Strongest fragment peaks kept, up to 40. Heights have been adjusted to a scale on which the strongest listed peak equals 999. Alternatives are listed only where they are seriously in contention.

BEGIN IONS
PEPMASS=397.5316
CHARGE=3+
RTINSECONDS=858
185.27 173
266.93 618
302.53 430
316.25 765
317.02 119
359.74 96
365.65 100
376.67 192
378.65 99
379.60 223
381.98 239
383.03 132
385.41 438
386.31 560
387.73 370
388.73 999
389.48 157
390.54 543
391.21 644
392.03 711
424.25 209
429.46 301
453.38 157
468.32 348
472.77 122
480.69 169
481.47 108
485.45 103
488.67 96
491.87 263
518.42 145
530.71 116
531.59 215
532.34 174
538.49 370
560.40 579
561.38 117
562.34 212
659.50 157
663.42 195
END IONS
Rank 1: HEHQVMLMR[Label:13C(6)15N(4)]
Confidence: secure
Mods: a heavy SILAC label on R9 | Monoisotopic mass: 1189.5724 Da | Precursor mass error: +0.5 ppm | Share of listed intensity explained: 25% | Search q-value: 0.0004 | Species: Homo sapiens | Precursor neutral mass: 1189.573 Da
Fragment matches: y1 (185.27), b4(2+) (266.93), y2 (316.25), b6(2+) (381.98), y3 or b7-H2O(2+) (429.46), y4 (560.40), y4+i (561.38), y5 (659.50)

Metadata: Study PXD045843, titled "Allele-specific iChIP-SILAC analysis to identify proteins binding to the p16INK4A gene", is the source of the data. Species of origin: Homo sapiens. Conditions of this sample: strain: HCT116; material: cells; treatment: anti-FLAG immunoprecipitation (iChIP of p16INK4A locus). Digest: trypsin. MS/MS on LTQ Orbitrap Velos, fragmentation by CID. Fragment masses are of low resolution, good to about 0.5 m/z.